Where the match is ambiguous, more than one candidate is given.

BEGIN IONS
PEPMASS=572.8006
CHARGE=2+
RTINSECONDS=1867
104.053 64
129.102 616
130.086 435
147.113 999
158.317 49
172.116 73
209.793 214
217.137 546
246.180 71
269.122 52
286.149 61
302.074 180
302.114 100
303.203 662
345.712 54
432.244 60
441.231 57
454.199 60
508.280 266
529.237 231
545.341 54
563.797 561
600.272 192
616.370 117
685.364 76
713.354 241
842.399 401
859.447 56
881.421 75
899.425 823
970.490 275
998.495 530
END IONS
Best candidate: ERQDALEGVK
ID confidence: almost certain
Lower-ranked matches: -
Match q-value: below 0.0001; Stretches of unproven order: Q3-D4
Fragment assignments:
- 129.102: y1-H2O
- 130.086: y1-NH3
- 147.113: y1
- 246.180: y2
- 269.122: b2-NH3
- 286.149: b2
- 303.203: y3
- 432.244: y4
- 508.280: y9++
- 529.237: b4
- 563.797: p-H2O++
- 600.272: b5
- 616.370: y6
- 685.364: a6
- 713.354: b6
- 842.399: b7
- 859.447: y8
- 881.421: b8-H2O
- 899.425: b8
- 970.490: a9
- 998.495: b9

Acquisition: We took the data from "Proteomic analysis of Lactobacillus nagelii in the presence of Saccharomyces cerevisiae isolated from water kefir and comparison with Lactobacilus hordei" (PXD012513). Label-free proteomics of water kefir lactic acid bacteria (Lactobacillus nagelii and Lactobacillus hordei) grown alone or in co-culture with Saccharomyces cerevisiae, to predict metabolic exchange between bacteria and yeast. Cultures were grown in water kefir medium for 10 h in triplicate; this dataset holds a single-culture L. hordei run. The sample: organism: Liquorilactobacillus hordei; strain: TMW 1.1822; material: whole culture cells; treatment: none (single culture); time: 10 hour; medium: water kefir medium. The peptides come from proteins digested with trypsin. Fragmentation was carried out by HCD, with Q Exactive HF as the instrument.